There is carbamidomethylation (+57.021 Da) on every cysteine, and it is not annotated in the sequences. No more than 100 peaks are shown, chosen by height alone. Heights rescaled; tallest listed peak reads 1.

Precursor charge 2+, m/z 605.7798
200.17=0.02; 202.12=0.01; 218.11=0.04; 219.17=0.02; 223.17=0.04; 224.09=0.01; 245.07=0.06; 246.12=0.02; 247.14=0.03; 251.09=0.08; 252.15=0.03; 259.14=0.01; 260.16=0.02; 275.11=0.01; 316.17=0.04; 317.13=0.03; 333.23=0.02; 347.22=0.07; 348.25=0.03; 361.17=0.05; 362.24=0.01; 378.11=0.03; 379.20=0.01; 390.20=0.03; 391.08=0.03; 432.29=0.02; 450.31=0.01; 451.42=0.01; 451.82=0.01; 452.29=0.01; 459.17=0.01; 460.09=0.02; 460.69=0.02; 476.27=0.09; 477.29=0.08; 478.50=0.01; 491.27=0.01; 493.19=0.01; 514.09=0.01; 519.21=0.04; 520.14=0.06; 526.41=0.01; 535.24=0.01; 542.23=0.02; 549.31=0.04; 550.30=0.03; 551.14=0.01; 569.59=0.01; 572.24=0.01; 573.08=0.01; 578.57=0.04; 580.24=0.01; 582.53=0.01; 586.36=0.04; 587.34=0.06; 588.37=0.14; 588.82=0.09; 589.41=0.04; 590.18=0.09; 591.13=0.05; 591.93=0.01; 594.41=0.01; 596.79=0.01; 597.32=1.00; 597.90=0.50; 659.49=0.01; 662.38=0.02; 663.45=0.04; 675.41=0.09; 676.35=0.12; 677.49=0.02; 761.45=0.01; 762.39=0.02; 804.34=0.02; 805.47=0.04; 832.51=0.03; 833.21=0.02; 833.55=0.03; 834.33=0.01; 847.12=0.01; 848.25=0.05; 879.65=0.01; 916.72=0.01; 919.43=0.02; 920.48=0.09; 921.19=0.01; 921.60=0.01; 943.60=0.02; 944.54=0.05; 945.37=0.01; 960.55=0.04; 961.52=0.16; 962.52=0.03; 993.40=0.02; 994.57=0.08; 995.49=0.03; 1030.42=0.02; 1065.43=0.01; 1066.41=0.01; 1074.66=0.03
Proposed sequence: QYDEAQESLK
Certainty: 99%
PTMs: none; Chemical formula: C51H79N13O21; Calculated monoisotopic mass: 1209.5513 Da; Explained intensity: 11%; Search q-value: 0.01
Interpreted peaks: 347.22: y3 | 390.20: b3-NH3 | 476.27: y4 | 519.21: b4-NH3 | 586.36: y5-H2O | 587.34: y5-NH3 | 590.18: b5-NH3 | 675.41: y6

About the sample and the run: The sample material stems from Prymnesium parvum. Recorded for this sample: strain: 12B1; material: lyophilized cell pellet; extract: tryptic peptides (urea/SDS lysate). The digestion used trypsin. Spectra from Orbitrap Fusion, fragmentation method CID. MS2 resolution: low (0.5 m/z tolerance).